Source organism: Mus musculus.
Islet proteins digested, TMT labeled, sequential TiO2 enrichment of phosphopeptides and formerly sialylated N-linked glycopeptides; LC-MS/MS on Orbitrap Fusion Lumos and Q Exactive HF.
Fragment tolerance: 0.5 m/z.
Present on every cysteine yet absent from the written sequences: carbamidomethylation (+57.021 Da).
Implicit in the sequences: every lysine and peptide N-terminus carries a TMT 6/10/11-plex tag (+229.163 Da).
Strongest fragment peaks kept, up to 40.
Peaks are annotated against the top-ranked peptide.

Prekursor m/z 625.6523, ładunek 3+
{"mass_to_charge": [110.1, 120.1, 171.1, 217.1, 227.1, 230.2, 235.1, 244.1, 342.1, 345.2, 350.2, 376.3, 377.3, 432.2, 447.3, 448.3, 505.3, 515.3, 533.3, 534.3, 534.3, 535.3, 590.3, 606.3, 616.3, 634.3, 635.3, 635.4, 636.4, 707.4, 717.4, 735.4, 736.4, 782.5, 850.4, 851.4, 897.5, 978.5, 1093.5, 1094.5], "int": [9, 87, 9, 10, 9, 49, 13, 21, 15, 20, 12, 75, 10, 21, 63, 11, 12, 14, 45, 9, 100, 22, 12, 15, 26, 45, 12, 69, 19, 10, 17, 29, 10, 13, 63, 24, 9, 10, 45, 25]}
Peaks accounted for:
120.1	imm. F
376.3	y1+
377.3	y1+ isotope
505.3	y2-H2O+
635.4	b3+
717.4	y4-H2O+
735.4	y4+
736.4	y4+ isotope
782.5	b4+
850.4	y5+
851.4	y5+ isotope
1093.5	y6+
1094.5	y6+ isotope
Potential peptides:
1) EEFFY(ph)DVIFK (confidence 99%)
Modifications: phosphorylation on Y5 | Formula: C83[13C]8H130N13[15N]2O25P | Precursor mass error: +2.2 ppm | Explained intensity: 44% | Backbone bonds with an ion: 5 of 9 | Measured neutral mass: 1873.935 Da | Stretches of unproven order: E1-F3, V7-F9